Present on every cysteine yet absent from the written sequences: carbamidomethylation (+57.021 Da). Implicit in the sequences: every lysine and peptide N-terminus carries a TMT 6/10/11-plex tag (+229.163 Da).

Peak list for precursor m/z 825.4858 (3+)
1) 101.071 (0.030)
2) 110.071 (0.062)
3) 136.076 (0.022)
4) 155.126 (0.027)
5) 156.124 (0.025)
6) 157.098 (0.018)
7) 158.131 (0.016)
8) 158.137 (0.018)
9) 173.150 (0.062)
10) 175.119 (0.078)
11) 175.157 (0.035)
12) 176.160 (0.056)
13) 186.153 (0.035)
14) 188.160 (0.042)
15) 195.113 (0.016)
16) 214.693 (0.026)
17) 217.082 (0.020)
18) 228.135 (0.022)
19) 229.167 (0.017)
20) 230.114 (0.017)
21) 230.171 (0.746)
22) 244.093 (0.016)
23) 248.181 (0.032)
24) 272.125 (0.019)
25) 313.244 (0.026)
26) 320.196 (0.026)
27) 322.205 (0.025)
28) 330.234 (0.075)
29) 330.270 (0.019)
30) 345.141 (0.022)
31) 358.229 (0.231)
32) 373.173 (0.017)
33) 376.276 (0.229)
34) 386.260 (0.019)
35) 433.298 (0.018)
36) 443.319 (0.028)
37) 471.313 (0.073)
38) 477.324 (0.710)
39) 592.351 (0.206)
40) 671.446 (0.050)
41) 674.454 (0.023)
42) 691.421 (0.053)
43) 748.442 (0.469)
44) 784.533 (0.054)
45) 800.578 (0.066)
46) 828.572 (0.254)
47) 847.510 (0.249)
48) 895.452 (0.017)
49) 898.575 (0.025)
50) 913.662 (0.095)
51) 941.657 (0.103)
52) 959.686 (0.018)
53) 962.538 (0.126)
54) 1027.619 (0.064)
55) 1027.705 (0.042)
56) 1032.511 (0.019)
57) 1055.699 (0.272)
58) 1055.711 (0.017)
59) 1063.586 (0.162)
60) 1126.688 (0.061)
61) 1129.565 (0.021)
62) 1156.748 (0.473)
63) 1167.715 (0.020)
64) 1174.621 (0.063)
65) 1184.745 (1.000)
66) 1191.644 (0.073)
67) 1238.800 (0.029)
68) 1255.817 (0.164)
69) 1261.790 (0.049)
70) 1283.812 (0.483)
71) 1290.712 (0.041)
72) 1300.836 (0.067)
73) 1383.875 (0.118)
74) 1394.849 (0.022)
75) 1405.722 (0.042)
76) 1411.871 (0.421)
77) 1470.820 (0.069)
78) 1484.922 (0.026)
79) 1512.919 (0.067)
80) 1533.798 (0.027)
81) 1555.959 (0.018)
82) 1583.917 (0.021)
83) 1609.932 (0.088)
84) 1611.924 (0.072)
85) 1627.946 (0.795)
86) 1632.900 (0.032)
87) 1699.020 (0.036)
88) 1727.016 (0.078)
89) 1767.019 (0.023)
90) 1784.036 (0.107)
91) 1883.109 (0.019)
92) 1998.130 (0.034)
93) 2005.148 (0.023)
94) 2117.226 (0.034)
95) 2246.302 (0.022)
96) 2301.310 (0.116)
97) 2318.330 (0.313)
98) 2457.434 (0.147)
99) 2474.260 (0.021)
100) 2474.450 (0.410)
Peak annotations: 1184.745 b6 | 1627.946 b10 | 230.171 cleaved tag | 477.324 y2 | 1283.812 b7 | 1156.748 a6 | 748.442 y5 | 1411.871 b8 | 2474.450 prec | 1055.699 b5 | 828.572 b3 | 847.510 y6 | 358.229 b1 | 376.276 y1 | 592.351 y3 | 1255.817 a7 | 1063.586 y8 | 962.538 y7 | 1383.875 a8 | 1784.036 b12 | 941.657 b4 | 913.662 a4 | 1609.932 b10-H2O | 1727.016 b11 | 330.234 a1 | 1191.644 y9 | 471.313 b2 | 1512.919 b9 | 800.578 a3 | 1174.621 y9-NH3 | 691.421 y4 | 1027.705 a5 | 1290.712 y10 | 1699.020 a11 | 2117.226 y15 | 1998.130 b14 | 101.071 immonium Q | 443.319 a2 | 1533.798 y12 | 1484.922 a9 | 1767.019 b12-NH3 | 345.141 internal QTD | 1394.849 b8-NH3 | 228.135 internal IN | 217.082 internal TD | 1167.715 b6-NH3 | 1883.109 b13 | 272.125 internal DVG | 157.098 internal VG | 373.173 internal TDVG | 230.114 internal QT | 244.093 internal NE
Suggested sequence: QIKINEVQTDVGVDTK (prob. 99%)
Modifications: only the fixed ones; Intensity explained: 81%; Organism: Homo sapiens; Neutral mass: 2473.436 Da; Order not fixed by the main ion series: none

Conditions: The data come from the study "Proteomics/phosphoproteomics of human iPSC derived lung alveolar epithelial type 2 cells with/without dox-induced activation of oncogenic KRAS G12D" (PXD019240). Organism(s): Homo sapiens. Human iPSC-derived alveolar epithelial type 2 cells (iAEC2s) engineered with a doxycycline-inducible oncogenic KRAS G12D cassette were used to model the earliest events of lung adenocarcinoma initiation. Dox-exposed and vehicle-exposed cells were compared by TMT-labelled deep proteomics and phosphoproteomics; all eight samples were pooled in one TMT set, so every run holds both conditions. Digest: trypsin. Mass spectrometer used: Q Exactive HF-X. The software merged each recognised isotope cluster into one peak at charge 1.